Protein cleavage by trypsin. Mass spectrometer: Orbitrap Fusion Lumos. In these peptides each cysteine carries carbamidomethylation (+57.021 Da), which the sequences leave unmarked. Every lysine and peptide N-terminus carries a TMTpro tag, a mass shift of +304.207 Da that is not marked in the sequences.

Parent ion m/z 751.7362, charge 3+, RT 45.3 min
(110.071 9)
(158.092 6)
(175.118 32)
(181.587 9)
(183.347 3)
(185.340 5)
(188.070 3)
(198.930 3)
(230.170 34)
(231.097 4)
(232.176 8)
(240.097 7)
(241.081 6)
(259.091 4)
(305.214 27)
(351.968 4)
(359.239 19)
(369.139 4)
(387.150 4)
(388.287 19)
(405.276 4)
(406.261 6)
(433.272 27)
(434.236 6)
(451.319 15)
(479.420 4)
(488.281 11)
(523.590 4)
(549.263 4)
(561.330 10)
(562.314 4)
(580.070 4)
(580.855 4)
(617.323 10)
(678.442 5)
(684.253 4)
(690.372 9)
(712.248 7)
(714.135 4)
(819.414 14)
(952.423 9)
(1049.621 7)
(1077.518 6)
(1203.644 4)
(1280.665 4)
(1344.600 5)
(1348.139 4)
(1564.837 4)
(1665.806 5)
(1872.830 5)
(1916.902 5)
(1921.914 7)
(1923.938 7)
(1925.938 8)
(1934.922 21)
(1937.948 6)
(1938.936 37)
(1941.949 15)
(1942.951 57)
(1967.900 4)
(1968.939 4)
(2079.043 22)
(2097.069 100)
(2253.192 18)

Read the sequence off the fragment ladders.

The precursor m/z of 751.7362 at charge 3+ translates to a neutral mass of 2252.187 Da.

The y series is read from the C-terminus and starts from water plus a proton (19.018):
y1 175.118: +156.100 = R
y3 359.239: +184.121 = a gap, perhaps A + L/I
y4 488.281: +129.042 = E
y5 617.323: +129.042 = E
y6 1049.621: +432.298 = K(+304.21)
Taking the last y ion from MH+ leaves 1203.57 = a gap, left open

b ladder, starting at 1.007 for a proton, read from the N-terminus:
b1 433.272: +432.265 = Q with the terminal +304.21
b2 561.330: +128.058 = Q
b3 690.372: +129.042 = E
b4 819.414: +129.042 = E

Across the two ladders, b 819.414 to the complement of y 1049.621: 385.17 = a gap, left open

Combined: QQEE{385.17}KEE{184.121}R. These steps give only the mass of each gap.

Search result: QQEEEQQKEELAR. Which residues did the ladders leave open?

385.17 Da is EQQ, whose residues add up to 385.160.
184.121 Da is LA, whose residues add up to 184.121.
Calculated mass 2252.189 Da; observed 2252.187 Da.

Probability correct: 99%
Assignments:
y1: 175.12
y3: 359.24
y4: 488.28
y5: 617.32
y6: 1049.62
b1: 433.27
b2: 561.33
b3: 690.37
b4: 819.41
y1-NH3: 158.09
a1: 405.28
precursor: 2253.19
internal-QEE-H2O: 369.14
internal-QEE: 387.15
whole tag: 305.21